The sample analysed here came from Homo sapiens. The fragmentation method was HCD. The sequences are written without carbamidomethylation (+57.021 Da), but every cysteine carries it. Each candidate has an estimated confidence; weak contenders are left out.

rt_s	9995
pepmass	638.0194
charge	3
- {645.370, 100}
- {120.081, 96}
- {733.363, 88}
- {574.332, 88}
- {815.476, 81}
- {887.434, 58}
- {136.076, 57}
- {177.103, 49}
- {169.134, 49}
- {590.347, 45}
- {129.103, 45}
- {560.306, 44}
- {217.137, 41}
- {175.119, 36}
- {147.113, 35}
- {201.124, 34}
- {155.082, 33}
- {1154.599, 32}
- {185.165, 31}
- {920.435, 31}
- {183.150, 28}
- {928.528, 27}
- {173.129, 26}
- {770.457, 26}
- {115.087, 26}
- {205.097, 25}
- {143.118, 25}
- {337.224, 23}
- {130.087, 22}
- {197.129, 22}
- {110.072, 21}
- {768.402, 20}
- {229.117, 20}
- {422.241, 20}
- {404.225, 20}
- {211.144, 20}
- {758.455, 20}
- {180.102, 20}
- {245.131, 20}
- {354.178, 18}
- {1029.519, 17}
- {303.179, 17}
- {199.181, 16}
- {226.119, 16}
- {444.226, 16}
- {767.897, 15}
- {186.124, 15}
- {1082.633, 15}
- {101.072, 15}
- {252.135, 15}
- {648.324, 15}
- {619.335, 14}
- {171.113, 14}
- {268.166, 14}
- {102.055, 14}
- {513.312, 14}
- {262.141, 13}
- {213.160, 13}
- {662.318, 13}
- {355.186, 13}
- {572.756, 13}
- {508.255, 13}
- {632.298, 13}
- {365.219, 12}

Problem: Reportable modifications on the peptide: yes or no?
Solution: No, none.

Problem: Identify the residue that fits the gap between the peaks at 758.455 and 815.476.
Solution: Here the gap is 57.021, a match for glycine (G) with its residue mass of 57.021.

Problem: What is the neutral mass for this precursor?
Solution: Applying (m/z − 1.00728) × 3 yields 1911.036 Da.

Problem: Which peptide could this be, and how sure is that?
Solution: PGAQGPPGAPGPLGIAGITGAR 99%

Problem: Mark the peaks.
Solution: [(101.072, "imm Q"), (155.082, "b2"), (175.119, "y1"), (226.119, "b3"), (252.135, "internal GPP"), (268.166, "internal GPL"), (303.179, "y3"), (354.178, "b4"), (365.219, "internal PGPL"), (404.225, "y4"), (422.241, "internal PGPLG"), (508.255, "b6"), (513.312, "y11++"), (574.332, "y6"), (590.347, "y13++"), (645.370, "y7"), (733.363, "b9"), (758.455, "y8"), (815.476, "y9"), (887.434, "b11"), (1082.633, "y12"), (1154.599, "b14")]

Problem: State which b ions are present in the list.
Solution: b2, b3, b4, b6, b9, b11 and b14.